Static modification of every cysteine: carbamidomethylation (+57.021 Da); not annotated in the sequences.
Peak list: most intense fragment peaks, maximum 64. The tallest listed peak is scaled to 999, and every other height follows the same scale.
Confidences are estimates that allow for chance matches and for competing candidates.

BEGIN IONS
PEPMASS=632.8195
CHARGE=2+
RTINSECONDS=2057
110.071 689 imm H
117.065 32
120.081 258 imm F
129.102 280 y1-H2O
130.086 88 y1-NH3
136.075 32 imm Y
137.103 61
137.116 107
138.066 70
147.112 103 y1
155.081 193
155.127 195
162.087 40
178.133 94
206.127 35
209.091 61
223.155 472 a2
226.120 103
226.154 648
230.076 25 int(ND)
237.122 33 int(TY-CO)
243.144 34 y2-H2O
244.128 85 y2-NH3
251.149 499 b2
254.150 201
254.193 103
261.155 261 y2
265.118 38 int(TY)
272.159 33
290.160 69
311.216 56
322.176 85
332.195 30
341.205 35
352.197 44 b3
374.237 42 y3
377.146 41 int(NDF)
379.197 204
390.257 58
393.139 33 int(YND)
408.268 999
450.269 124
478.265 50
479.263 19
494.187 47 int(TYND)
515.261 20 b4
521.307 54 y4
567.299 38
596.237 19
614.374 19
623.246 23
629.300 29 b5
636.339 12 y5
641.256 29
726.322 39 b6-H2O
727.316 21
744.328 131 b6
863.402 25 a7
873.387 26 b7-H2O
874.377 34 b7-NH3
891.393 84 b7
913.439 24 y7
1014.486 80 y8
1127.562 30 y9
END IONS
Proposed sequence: HLTYNDFINK
Confidence: confident
Alternatives: none
Modified residues: none; Calculated monoisotopic mass: 1263.6248 Da; Intensity explained: 49%; Bond coverage: 9 of 9; Order not fixed by the main ion series: none

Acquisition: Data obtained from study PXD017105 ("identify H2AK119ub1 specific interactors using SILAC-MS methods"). The sample analysed here came from Homo sapiens. Experimental condition: strain: HEK293T; material: nuclear extract pull-down; extract: mononucleosome pull-down, in-gel digest; bait: H2AK119ub1 mononucleosome and unmodified H2A mononucleosome mixed. Protease: trypsin. The instrument was Q Exactive, and the fragmentation method was HCD.